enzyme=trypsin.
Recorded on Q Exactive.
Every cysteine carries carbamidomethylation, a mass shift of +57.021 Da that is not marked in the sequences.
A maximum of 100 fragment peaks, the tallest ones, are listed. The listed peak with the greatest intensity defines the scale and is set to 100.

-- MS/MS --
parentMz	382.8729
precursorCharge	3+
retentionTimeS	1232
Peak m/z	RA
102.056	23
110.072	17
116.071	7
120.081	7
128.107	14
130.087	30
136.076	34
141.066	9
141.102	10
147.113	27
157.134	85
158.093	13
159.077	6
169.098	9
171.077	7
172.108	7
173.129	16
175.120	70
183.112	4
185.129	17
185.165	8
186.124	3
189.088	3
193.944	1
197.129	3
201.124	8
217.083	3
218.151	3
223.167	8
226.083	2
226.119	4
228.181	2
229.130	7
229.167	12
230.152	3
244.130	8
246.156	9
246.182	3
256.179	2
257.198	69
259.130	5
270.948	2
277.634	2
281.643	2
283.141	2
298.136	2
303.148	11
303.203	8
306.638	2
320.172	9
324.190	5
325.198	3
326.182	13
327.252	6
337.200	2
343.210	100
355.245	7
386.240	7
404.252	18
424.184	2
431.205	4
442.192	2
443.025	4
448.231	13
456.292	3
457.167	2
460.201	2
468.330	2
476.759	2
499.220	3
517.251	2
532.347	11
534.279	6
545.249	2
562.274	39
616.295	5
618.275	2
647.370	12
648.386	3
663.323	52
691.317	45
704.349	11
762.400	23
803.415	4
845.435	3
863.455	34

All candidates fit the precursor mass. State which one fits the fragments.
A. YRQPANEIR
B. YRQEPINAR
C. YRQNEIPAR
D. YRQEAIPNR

Best fit: C
The matched b and y ions number 3 for A, 4 for B, 10 for C and 3 for D.

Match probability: 0.99
Peak labels: y(3) = 343.21, y(1) = 175.12, a(5) = 663.32, b(5) = 691.32, b(4) = 562.27, immonium Y = 136.08, immonium E = 102.06, b(3) = 448.23, y(1)-NH3 = 158.09, y(3)-NH3 = 326.18, b(2)-NH3 = 303.15, y(2) = 246.16, b(2) = 320.17, y(3)++ = 172.11, y(2)-NH3 = 229.13, a(4) = 534.28, b(3)-NH3 = 431.21, y(3)-H2O = 325.20, y(4) = 456.29, b(4)-NH3 = 545.25, b(4)++ = 281.64